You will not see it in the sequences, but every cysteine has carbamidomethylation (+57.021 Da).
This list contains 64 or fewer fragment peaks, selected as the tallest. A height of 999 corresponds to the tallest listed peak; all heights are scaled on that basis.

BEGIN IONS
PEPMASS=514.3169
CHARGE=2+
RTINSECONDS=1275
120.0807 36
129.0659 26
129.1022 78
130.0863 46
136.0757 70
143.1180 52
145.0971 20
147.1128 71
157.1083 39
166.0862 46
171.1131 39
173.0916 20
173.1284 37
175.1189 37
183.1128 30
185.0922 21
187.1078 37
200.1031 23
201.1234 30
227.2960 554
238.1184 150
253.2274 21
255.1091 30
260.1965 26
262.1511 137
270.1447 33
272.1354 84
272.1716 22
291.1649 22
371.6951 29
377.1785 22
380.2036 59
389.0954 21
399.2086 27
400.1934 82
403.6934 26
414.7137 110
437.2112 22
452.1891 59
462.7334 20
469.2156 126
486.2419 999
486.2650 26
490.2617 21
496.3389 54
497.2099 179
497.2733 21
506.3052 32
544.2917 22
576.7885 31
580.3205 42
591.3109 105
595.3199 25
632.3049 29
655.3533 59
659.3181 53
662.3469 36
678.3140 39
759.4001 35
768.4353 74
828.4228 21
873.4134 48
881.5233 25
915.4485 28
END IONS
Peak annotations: b2 at 272.1354, b3 at 400.1934, y1-H2O at 129.1022, b7 at 768.4353, y1 at 147.1128, b6 at 655.3533, y1-NH3 at 130.0863, b2-NH3 at 255.1091, y2 at 260.1965, b8 at 881.5233
Best candidate: RDQAIALLK
Confidence: 60%
Other possibilities: RQGALELIK (prob. 10%)
More than one sequence is compatible with the scan.
Neutral mass: 1026.619 Da

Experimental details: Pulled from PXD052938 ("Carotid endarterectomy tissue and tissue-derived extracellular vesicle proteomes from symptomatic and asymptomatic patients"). This sample is of Homo sapiens origin. Enzyme used for proteolysis: trypsin. Setup: Orbitrap Exploris 480, HCD.